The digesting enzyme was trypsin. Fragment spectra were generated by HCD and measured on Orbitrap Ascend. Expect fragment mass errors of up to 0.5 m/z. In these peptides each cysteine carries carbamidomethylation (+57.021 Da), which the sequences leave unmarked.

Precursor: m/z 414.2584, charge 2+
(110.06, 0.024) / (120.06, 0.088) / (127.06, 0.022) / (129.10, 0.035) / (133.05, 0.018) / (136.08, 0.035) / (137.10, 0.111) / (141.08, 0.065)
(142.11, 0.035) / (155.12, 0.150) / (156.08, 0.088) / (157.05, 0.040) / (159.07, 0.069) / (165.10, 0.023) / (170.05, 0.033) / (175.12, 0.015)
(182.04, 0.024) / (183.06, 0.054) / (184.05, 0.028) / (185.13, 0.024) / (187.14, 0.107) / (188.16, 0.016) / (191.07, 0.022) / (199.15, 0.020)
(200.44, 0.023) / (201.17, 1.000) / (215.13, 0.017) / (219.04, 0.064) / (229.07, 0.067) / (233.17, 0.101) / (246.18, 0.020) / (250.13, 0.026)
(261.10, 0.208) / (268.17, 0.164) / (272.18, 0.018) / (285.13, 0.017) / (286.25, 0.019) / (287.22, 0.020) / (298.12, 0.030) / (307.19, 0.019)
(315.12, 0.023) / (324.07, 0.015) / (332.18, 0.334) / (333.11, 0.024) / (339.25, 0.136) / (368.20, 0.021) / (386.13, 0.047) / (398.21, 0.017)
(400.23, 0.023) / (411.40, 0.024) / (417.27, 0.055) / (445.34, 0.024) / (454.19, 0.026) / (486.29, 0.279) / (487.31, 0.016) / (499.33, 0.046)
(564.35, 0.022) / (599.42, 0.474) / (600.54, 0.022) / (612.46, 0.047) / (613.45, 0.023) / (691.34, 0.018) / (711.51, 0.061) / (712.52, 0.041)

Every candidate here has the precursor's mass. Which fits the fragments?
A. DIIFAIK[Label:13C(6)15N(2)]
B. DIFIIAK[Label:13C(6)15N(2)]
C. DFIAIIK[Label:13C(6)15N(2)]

Answer A: DIIFAIK[Label:13C(6)15N(2)]. Looking at matched b and y ions, we get 7 for A, 5 for B and 3 for C.

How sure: confident, 98%
Matched peaks: y1+ +K[Label:13C(6)15N(2)] = 155.12; y2+ +I = 268.17; y3+ +A = 339.25; y4+ +F = 486.29; y5+ +I = 599.42; b2+ +DI = 229.07; y1-H2O+ = 137.10; a2+ = 201.17; imm F = 120.06; y4+ M+1 = 487.31; y5+ M+1 = 600.54